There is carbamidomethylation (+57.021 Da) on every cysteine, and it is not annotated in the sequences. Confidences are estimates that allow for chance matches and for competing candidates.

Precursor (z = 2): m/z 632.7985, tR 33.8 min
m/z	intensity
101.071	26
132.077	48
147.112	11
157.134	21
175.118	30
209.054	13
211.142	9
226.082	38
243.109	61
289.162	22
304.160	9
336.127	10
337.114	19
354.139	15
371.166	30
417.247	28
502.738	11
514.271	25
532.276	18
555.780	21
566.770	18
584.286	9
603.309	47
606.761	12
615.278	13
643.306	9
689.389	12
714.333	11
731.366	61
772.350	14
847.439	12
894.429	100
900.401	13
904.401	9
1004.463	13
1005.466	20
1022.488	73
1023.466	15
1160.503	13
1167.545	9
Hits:
  NQQYQADLER - almost certain, 99%
Modifications: none
Molecular formula: C52H81N17O20
Calculated monoisotopic mass: 1263.5844 Da
Precursor error: -1.5 ppm
Backbone bonds with an ion: 8 of 9
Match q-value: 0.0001
Precursor neutral mass: 1263.582 Da
Fragment ions: immonium Q 101.071 | y1 175.118 | b2-NH3 226.082 | b2 243.109 | y2 304.160 | b3-NH3 354.139 | b3 371.166 | y3 417.247 | y8-H2O(2+) 502.738 | y4 532.276 | y9-H2O(2+) 566.770 | y5 603.309 | y6-NH3 714.333 | y6 731.366 | y7 894.429 | y8-NH3 1005.466 | y8 1022.488

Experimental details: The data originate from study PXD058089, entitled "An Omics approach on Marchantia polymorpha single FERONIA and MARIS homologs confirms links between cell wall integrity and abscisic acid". Taxonomy: Marchantia polymorpha. Experimental condition: run type: fraction series; material: thallus with rhizoids; pooled conditions: Tak-1, Tak-2, Mpfer-1, Mpmri-1; extract: strong cation exchange fractionation; fraction: SCX fraction 5. The protein sample was treated with trypsin for digestion. Measured on Q Exactive Plus (HCD).